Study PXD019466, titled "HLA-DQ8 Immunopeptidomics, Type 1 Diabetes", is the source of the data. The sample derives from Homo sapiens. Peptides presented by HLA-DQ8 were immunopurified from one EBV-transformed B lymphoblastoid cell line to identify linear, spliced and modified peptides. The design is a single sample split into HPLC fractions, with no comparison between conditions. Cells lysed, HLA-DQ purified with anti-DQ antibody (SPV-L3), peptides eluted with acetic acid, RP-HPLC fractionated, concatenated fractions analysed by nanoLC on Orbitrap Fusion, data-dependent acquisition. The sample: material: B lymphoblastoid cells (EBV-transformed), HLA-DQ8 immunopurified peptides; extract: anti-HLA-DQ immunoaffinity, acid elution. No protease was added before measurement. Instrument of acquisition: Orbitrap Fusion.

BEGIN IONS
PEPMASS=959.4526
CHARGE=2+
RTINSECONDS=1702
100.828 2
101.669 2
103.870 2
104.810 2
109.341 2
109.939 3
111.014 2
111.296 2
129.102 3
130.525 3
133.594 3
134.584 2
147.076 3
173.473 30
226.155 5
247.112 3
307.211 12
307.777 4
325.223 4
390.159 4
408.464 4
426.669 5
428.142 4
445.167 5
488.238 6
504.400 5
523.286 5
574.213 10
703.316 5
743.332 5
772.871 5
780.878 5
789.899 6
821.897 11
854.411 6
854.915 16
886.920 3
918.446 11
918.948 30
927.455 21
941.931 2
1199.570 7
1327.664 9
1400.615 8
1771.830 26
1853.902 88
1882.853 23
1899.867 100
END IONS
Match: KPVM[+15.9949]DDQRDLISNNEQ
Assignment confidence: probable, 90%
Modifications: oxidation on M4 | Calculated mass: 1916.8898 Da | Mass error: +0.4 ppm | Backbone bonds with an ion: 6 of 15 | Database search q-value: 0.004 | Protein: HLA class II histocompatibility antigen gamma chain (CD74, P04233) | Protein positions: 14-29 | Precursor neutral mass: 1916.891 Da
Assignments: 147.08 -> y(1) | 226.16 -> b(2) | 307.21 -> b(3)-18 | 325.22 -> b(3) | 390.16 -> y(3) | 523.29 -> b(5)-64 | 574.21 -> y(5)-17 | 821.90 -> b(14)^2+ | 927.46 -> parent-64^2+ | 1199.57 -> y(10)-17 | 1327.66 -> b(11) | 1771.83 -> b(15)